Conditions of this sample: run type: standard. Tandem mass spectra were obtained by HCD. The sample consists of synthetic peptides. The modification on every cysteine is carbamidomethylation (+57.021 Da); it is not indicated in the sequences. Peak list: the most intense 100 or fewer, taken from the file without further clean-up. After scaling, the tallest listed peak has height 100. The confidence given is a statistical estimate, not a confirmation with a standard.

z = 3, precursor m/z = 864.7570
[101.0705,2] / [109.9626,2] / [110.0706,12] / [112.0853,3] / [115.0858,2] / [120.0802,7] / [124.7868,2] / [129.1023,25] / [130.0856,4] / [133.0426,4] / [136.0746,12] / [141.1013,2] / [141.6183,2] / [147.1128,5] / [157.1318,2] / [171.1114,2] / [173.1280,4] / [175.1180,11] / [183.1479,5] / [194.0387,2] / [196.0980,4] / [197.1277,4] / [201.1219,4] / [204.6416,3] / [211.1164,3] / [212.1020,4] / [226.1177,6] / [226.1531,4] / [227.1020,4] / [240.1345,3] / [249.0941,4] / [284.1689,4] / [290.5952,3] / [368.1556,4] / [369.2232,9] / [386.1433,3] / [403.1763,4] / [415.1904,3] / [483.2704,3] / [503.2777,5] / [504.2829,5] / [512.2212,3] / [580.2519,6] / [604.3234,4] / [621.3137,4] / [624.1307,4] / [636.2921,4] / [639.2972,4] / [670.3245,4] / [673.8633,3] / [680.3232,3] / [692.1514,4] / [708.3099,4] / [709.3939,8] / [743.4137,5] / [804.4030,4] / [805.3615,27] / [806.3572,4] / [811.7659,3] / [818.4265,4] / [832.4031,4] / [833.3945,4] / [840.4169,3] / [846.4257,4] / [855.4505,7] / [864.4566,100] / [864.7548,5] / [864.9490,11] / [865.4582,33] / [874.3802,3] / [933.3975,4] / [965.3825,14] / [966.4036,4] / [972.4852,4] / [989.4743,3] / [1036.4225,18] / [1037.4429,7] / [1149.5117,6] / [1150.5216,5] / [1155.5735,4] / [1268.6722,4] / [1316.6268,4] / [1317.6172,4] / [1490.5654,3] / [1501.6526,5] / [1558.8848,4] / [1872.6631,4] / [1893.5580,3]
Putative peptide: KPPINKEYDSLSAIACPQSGCTR
Assignment confidence: probable, 90%
Mods: only the fixed ones | Calculated mass: 2591.2472 Da | Explained intensity: 23% | Measured neutral mass: 2591.249 Da
Fragment assignments: 175.1180 [y1], 580.2519 [y5], 708.3099 [y6], 805.3615 [y7], 403.1763 [y7++], 965.3825 [y8], 1036.4225 [y9], 1149.5117 [y10], 226.1531 [b2], 1155.5735 [b10-NH3], 1268.6722 [b11-NH3], 864.7548 [prec+++], 101.0705 [immonium Q], 112.0853 [immonium R-NH3], 133.0426 [immonium C(cam)], 136.0746 [immonium Y], 1150.5216 [y10 isotope]